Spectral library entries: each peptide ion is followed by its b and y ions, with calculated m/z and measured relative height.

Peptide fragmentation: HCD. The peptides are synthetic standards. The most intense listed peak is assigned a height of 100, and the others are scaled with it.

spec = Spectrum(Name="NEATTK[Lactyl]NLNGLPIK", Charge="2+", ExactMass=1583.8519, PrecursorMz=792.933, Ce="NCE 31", peaks=[(147.113,100,"y1"),(244.093,88,"b2"),(260.197,73,"y2"),(315.130,38,"b3"),(357.250,100,"y3"),(416.178,17,"b4"),(470.334,6,"y4"),(527.355,12,"y5"),(529.759,1,"b9 2+"),(534.824,5,"y9 2+"),(585.348,11,"y10 2+"),(641.398,20,"y6"),(717.341,1,"b6"),(754.482,10,"y7"),(868.525,23,"y8"),(944.468,9,"b8"),(1058.511,2,"b9"),(1068.641,22,"y9"),(1115.533,4,"b10"),(1169.689,29,"y10"),(1228.617,5,"b11"),(1270.737,32,"y11"),(1341.774,13,"y12")])

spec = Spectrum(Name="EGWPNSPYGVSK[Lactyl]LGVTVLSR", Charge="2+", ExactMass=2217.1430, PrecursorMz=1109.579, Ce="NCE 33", peaks=[(175.119,30,"y1"),(262.151,13,"y2"),(373.151,7,"b3"),(375.235,22,"y3"),(470.203,9,"b4"),(474.303,10,"y4"),(575.351,34,"y5"),(674.420,5,"y6"),(731.441,56,"y7"),(774.443,10,"y14 2+"),(817.959,4,"y15 2+"),(844.525,39,"y8"),(923.507,11,"y17 2+"),(1044.641,20,"y9"),(1131.673,94,"y10"),(1230.742,16,"y11"),(1287.763,48,"y12"),(1450.826,21,"y13"),(1547.879,100,"y14"),(1634.911,23,"y15"),(1748.954,10,"y16"),(1846.007,14,"y17")])

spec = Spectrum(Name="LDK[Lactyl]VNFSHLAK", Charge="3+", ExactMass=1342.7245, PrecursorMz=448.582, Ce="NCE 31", peaks=[(147.113,100,"y1"),(218.150,30,"y2"),(229.118,59,"b2"),(234.650,7,"y4 2+"),(321.676,9,"b5 2+"),(331.234,24,"y3"),(351.700,14,"y6 2+"),(408.722,18,"y7 2+"),(429.234,42,"b3"),(458.256,14,"y8 2+"),(468.293,17,"y4"),(528.303,4,"b4"),(555.325,26,"y5"),(558.314,32,"y9 2+"),(615.828,15,"y10 2+"),(642.346,19,"b5"),(702.393,57,"y6"),(789.414,6,"b6"),(816.436,94,"y7"),(915.505,76,"y8"),(1013.505,4,"b8")])

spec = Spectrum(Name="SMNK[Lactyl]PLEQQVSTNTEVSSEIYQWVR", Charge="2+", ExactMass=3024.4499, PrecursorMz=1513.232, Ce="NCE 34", peaks=[(175.119,69,"y1"),(219.080,22,"b2"),(274.187,19,"y2"),(333.123,18,"b3"),(460.267,35,"y3"),(533.239,100,"b4"),(588.325,30,"y4"),(751.389,62,"y5"),(864.473,33,"y6"),(993.515,17,"y7"),(1080.547,25,"y8"),(1167.579,82,"y9"),(1266.648,36,"y10"),(1395.690,28,"y11"),(1496.738,30,"y12"),(1610.781,25,"y13"),(1798.861,45,"y15"),(1897.929,25,"y16")])